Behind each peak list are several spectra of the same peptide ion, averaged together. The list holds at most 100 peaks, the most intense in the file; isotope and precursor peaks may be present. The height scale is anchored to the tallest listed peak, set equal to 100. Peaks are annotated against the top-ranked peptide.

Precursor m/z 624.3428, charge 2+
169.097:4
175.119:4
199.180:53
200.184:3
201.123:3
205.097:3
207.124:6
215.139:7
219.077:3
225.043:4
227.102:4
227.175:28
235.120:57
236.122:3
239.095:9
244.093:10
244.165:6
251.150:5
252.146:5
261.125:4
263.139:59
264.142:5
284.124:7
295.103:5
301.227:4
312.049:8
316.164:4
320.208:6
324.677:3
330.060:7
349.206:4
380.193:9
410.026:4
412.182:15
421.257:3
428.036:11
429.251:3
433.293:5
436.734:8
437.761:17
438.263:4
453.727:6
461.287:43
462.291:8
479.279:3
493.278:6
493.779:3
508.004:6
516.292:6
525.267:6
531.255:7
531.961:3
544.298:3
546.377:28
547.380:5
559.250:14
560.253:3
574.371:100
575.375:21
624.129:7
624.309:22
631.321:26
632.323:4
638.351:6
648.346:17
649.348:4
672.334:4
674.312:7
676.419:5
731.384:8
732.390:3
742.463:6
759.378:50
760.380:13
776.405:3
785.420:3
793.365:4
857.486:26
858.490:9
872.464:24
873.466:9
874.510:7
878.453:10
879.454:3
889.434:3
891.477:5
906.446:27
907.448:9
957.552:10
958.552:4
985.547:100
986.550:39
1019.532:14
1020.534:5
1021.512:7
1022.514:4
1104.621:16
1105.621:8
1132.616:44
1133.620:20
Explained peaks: 985.547 [b9], 574.371 [b5], 263.139 [y2], 235.120 [internal PH], 199.180 [a2], 1132.616 [b10], 461.287 [b4], 986.550 [b9 iso1], 546.377 [a5], 227.175 [b2], 906.446 [y8-H2O], 857.486 [b8], 631.321 [internal PHIPAD], 575.375 [b5 iso1], 1133.620 [b10 iso1], 1104.621 [a10], 412.182 [internal PADQ], 559.250 [y5-H2O], 957.552 [a9], 244.093 [internal DQ], 858.490 [b8 iso1], 907.448 [y8-H2O iso1], 462.291 [b4 iso1], 1105.621 [a10 iso1], 284.124 [internal PAD], 1021.512 [y9], 674.312 [y6], 516.292 [internal PHIPA], 742.463 [b7], 493.278 [b9++], 207.124 [internal PH-CO], 453.727 [y8-H2O++], 264.142 [y2 iso1], 433.293 [a4], 251.150 [internal HI], 547.380 [a5 iso1], 958.552 [a9 iso1], 632.323 [internal PHIPAD iso1], 1022.514 [y9 iso1], 169.097 [internal PA], 493.779 [b9++ iso1], 236.122 [internal PH iso1], 429.251 [b8++], 560.253 [y5-H2O iso1], 200.184 [a2 iso1]
Leading candidate: LLPHIPADQFP
Confidence: 0.99
Modifications: none
Share of listed intensity explained: 68%
Bonds covered: 7 of 10
From protein: Tryptophanase (tnaA, P0A853)

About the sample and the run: Species sampled: Escherichia coli. The fragments were produced by HCD.